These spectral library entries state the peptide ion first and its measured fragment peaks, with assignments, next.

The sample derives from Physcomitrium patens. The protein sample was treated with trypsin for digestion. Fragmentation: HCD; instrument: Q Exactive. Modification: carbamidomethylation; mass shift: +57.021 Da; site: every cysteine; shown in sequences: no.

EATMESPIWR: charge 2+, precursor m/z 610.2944
(102.055,9.3) <a1>
(104.053,17.4) <imm M>
(107.220,6.6)
(120.081,10.8)
(122.646,6.9)
(136.076,21.6)
(155.081,10.8)
(157.097,19.7)
(158.756,6.7)
(173.092,31.0) <a2>
(175.120,37.2) <y1>
(183.077,12.2) <b2-H2O>
(193.245,6.6)
(201.087,30.4) <b2>
(205.100,29.9) <internal TM-CO>
(233.094,23.6) <internal TM>
(235.143,12.0)
(245.220,7.1)
(261.089,13.6) <internal ME>
(261.156,10.5)
(284.124,34.7) <b3-H2O>
(302.135,20.5) <b3>
(307.786,6.6)
(321.156,15.7)
(339.166,22.1)
(344.171,7.5) <y2-NH3>
(349.312,7.7)
(544.278,9.6)
(571.335,60.0) <y4>
(658.367,100.0) <y5>
(769.397,15.4) <y6-H2O>
(787.410,86.8) <y6>
(788.403,21.6)
(829.542,7.9)
(918.454,41.8) <y7>
(919.447,10.2)
(940.383,8.2)
(1019.492,23.4) <y8>
(1051.191,8.5)
Estimated confidence: high